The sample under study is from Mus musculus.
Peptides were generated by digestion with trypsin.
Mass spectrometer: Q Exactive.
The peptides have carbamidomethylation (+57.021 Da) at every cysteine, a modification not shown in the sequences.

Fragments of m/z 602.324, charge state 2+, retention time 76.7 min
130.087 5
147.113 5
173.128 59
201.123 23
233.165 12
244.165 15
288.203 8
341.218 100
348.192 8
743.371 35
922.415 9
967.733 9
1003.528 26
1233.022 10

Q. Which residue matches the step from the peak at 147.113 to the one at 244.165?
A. Peak-to-peak difference 97.052; matches proline (P), residue mass 97.053.

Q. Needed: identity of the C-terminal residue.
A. Lysine [K].

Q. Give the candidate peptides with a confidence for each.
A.
  SIFLTWDPPK (very strong, 99%)

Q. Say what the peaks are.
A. 341.218: y3, 173.128: a2, 743.371: y6, 1003.528: y8, 201.123: b2, 244.165: y2, 348.192: b3, 130.087: y1-NH3, 147.113: y1

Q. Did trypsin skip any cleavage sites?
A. None.